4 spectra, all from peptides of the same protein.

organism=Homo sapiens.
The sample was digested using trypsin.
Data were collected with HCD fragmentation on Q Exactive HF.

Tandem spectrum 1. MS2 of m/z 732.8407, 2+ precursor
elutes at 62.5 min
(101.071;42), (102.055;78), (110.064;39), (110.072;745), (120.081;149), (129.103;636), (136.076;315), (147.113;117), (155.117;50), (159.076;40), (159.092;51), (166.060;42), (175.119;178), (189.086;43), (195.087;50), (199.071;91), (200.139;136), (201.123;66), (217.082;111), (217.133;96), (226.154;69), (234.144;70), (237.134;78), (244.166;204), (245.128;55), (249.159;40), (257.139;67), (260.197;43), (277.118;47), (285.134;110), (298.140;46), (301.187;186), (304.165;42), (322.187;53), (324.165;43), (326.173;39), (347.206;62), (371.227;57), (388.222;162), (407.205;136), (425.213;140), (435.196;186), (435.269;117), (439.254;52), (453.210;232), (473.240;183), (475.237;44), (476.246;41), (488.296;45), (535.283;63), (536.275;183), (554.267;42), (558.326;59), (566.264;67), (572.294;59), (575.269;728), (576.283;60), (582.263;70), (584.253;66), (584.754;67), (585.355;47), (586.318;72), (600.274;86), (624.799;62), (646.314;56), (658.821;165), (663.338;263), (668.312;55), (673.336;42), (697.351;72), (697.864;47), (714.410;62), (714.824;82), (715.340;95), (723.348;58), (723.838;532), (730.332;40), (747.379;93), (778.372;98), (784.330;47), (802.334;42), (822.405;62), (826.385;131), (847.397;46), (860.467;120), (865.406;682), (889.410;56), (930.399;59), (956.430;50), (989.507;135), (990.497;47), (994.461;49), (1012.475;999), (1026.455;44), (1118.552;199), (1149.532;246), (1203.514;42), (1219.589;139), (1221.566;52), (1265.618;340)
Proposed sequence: ESVHFSDQFSGPK
Conf.: 99%
Peak identities: 101.071 [imm. Q] | 102.055 [a1] | 110.072 [imm. H] | 120.081 [imm. F] | 129.103 [y1-H2O] | 147.113 [y1] | 189.086 [a2] | 199.071 [b2-H2O] | 217.082 [b2] | 226.154 [y2-H2O] | 237.134 [VH internal] | 244.166 [y2] | 257.139 [HF-CO internal] | 285.134 [HF internal] | 298.140 [b3-H2O] | 301.187 [y3] | 324.165 [SVH internal] | 388.222 [y4] | 425.213 [a4] | 435.196 [b4-H2O] | 453.210 [b4] | 535.283 [y5] | 566.264 [y10-H2O^2] | 575.269 [y10^2] | 582.263 [b5-H2O] | 600.274 [b5] | 624.799 [y11^2] | 646.314 [y6-NH3] | 663.338 [y6] | 668.312 [y12^2] | 723.838 [parent-H2O^2] | 778.372 [y7] | 784.330 [b7-H2O] | 802.334 [b7] | 847.397 [y8-H2O] | 865.406 [y8] | 930.399 [b8] | 994.461 [y9-H2O] | 1012.475 [y9] | 1149.532 [y10] | 1203.514 [b11-H2O]

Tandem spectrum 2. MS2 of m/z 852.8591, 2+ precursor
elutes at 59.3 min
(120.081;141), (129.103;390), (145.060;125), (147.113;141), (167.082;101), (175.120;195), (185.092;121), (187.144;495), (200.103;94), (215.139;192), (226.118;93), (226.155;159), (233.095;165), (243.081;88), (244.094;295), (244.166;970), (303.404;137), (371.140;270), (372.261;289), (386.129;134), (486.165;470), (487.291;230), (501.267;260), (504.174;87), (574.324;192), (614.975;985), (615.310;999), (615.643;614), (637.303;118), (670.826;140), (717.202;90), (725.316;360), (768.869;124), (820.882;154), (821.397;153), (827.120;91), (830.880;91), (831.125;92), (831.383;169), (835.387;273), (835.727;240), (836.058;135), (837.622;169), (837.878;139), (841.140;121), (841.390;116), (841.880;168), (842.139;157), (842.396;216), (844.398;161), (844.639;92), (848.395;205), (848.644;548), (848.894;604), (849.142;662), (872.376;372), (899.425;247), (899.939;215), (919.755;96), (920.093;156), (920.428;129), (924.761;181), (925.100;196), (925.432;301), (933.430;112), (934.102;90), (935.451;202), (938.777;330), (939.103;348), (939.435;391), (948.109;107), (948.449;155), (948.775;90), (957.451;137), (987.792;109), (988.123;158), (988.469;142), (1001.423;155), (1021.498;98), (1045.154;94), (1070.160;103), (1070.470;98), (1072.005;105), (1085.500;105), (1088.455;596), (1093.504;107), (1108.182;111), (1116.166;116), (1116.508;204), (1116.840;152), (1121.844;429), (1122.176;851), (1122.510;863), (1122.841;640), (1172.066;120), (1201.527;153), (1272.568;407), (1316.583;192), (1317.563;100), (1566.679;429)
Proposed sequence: EMQDLSEFC(triox)SDKPK
Conf.: 90%
Peak identities: 120.081 [imm. F] | 129.103 [y1-H2O] | 147.113 [y1] | 226.155 [y2-H2O] | 233.095 [a2] | 243.081 [b2-H2O] | 244.166 [y2] | 371.140 [b3-H2O] | 372.261 [y3] | 486.165 [b4-H2O] | 487.291 [y4] | 504.174 [b4] | 574.324 [y5] | 725.316 [y6] | 872.376 [y7] | 1001.423 [y8] | 1088.455 [y9] | 1201.527 [y10] | 1316.583 [y11]

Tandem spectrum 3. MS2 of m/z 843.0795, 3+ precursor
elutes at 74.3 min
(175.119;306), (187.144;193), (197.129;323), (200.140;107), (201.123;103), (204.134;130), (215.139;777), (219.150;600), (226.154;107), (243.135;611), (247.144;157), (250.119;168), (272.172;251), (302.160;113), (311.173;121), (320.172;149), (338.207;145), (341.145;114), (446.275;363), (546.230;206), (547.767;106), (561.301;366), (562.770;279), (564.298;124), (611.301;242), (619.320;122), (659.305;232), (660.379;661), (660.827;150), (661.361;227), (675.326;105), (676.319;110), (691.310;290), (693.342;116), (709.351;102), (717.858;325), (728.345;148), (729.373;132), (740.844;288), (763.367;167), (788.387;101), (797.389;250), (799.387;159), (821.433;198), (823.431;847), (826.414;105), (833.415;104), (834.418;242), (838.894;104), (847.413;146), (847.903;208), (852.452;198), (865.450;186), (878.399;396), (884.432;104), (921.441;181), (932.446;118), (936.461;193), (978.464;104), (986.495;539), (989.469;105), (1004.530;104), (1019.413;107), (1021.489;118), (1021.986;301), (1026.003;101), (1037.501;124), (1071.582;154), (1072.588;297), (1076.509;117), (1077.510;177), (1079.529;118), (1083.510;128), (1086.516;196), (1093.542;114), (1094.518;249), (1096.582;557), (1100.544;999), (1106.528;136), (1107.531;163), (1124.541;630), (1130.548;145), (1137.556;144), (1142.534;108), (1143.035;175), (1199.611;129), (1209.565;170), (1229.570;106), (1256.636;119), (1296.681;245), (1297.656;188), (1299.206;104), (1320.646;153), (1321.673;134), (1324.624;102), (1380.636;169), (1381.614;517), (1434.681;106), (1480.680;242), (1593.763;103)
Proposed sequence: ELLESNFTLVGDDGTN(deam)KEATSTGK
Conf.: 99%
Peak identities: 204.134 [y2] | 215.139 [a2] | 243.135 [b2] | 338.207 [b3-H2O] | 547.767 [y11^2] | 564.298 [y6] | 675.326 [y7-H2O] | 676.319 [y7-NH3] | 691.310 [y14^2] | 693.342 [y7] | 740.844 [y15^2] | 788.387 [y16-H2O^2] | 797.389 [y16^2] | 821.433 [y8] | 833.415 [b7] | 838.894 [y17-H2O^2] | 847.903 [y17^2] | 921.441 [y18^2] | 936.461 [y9] | 978.464 [y19^2] | 1021.986 [y20^2] | 1037.501 [y10] | 1076.509 [y11-H2O] | 1077.510 [y11-NH3] | 1086.516 [y21^2] | 1094.518 [y11] | 1143.035 [y22^2] | 1209.565 [y12] | 1381.614 [y14] | 1480.680 [y15] | 1593.763 [y16]

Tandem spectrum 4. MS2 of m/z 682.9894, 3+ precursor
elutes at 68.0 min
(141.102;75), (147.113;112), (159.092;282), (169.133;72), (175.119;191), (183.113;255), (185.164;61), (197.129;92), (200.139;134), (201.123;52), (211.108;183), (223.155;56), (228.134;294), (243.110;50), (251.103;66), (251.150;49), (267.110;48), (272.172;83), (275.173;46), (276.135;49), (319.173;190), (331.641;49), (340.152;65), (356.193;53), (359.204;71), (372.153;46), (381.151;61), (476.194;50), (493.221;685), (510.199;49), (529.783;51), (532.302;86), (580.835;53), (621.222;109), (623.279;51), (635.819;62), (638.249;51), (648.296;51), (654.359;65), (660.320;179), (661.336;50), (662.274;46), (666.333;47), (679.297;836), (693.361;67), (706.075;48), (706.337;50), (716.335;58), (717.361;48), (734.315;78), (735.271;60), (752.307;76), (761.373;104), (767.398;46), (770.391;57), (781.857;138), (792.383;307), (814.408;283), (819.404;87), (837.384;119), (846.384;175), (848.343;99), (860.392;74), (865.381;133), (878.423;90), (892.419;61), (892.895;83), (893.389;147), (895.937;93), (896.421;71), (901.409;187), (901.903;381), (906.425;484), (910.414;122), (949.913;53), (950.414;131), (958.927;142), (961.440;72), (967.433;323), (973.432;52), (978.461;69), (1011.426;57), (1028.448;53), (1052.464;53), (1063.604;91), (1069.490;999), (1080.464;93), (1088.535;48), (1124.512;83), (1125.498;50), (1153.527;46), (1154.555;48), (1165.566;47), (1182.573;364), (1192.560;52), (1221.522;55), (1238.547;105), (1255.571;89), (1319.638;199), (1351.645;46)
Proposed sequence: LNQENEHIYNLWC(pam)SGR
Conf.: 90%
Peak identities: 159.092 [imm. W] | 175.119 [y1] | 200.139 [a2] | 211.108 [b2-NH3] | 223.155 [HI-CO internal] | 228.134 [b2] | 243.110 [NQ internal] | 251.150 [HI internal] | 267.110 [EH internal] | 319.173 [y3] | 331.641 [y5-NH3^2] | 340.152 [y5^2] | 356.193 [b3] | 372.153 [NQE internal] | 381.151 [NEH internal] | 476.194 [y4-NH3] | 493.221 [y4] | 510.199 [ENEH internal] | 660.320 [y10^2] | 662.274 [y5-NH3] | 679.297 [y5] | 716.335 [y11-NH3^2] | 781.857 [y12^2] | 792.383 [y6] | 837.384 [y13-H2O^2] | 846.384 [y13^2] | 865.381 [b7] | 901.409 [y14-H2O^2] | 901.903 [y14-NH3^2] | 906.425 [y7] | 910.414 [y14^2] | 958.927 [y15-NH3^2] | 961.440 [b8-NH3] | 967.433 [y15^2] | 978.461 [b8] | 1052.464 [y8-NH3] | 1069.490 [y8] | 1182.573 [y9] | 1238.547 [b10-NH3] | 1255.571 [b10] | 1319.638 [y10]

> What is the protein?
PAT complex subunit CCDC47 (CCDC47, Q96A33).

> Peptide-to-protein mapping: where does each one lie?
ELLESNFTLVGDDGTNKEATSTGK (173-196), LNQENEHIYNLWCSGR (197-212), EMQDLSEFCSDKPK (275-288), ESVHFSDQFSGPK (329-341).

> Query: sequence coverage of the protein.
14% coverage, from 67 of 483 residues.